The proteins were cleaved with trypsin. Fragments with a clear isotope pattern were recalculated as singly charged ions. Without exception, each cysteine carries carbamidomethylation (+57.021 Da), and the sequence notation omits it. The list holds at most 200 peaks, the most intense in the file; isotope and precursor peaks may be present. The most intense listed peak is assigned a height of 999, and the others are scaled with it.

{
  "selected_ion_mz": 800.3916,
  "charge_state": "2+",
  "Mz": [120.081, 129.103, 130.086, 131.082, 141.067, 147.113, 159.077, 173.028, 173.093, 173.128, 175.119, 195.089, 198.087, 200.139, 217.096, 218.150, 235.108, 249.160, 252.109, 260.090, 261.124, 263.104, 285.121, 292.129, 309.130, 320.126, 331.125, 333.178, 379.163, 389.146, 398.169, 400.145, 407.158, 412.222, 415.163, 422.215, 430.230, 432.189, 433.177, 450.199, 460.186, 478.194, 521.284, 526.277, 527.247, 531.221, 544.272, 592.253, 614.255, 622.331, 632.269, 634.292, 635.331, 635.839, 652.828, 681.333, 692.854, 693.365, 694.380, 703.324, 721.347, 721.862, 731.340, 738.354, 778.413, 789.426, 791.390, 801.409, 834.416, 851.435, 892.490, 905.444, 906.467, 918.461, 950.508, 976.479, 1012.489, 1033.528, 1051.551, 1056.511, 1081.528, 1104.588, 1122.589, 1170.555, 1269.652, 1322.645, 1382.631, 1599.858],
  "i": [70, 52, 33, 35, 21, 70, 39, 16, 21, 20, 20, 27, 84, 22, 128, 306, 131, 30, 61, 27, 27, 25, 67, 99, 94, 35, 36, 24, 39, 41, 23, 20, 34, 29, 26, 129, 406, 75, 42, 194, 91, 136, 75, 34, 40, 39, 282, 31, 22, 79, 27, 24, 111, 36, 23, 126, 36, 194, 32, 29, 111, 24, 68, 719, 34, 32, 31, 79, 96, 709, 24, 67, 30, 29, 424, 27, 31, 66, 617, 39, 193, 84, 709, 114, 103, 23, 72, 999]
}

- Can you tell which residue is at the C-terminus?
  K, that is, lysine.

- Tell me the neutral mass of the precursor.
  Computed: 1598.769 Da. Method: (m/z − 1.00728) × 2.

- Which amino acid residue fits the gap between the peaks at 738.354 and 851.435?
  The residue mass of leucine or isoleucine (L/I) is 113.084, which matches the gap of 113.081.

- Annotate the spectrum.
  120.081 Imm-F, 129.103 y1-H2O, 130.086 y1-NH3, 131.082 a2, 141.067 b2-H2O, 147.113 y1, 159.077 b2, 173.093 int AT, 195.089 int GH, 198.087 b3-H2O, 200.139 y2-H2O, 218.150 y2, 235.108 int N[+0.9840]F-CO, 252.109 int HN, 263.104 int N[+0.9840]F, 309.130 int GHN, 320.126 int GN[+0.9840]F, 331.125 b4, 333.178 y3, 398.169 int NPDA, 407.158 int SGN[+0.9840]F, 412.222 y4-H2O, 422.215 int IGHN, 430.230 y4, 450.199 a5, 460.186 b5-H2O, 478.194 b5, 526.277 y10²⁺, 527.247 y5-NH3, 531.221 b6-H2O, 544.272 y5, 632.269 b7-H2O, 635.331 y12²⁺, 681.333 y6, 692.854 y13²⁺, 731.340 b8-H2O, 738.354 y7, 791.390 precursor-H2O²⁺, 834.416 y8-NH3, 851.435 y8, 950.508 y9, 1051.551 y10, 1056.511 b11, 1104.588 y11-H2O, 1122.589 y11, 1170.555 b12, 1269.652 y12, 1382.631 b14

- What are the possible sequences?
  ASGN[+0.9840]FATVIGHNPDAK, 99%

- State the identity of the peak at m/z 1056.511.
  Identity of m/z 1056.511: b11 - the first 11 residues (ASGNFATVIGH), charge 1+.

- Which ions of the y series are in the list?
  y1, y2, y3, y4, y5, y6, y7, y8, y9, y10, y11, y12 and y13.

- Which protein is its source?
  Large ribosomal subunit protein uL2 (RpL8, Q95V39, Spodoptera frugiperda), residues 129 to 144.

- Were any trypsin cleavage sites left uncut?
  No missed sites.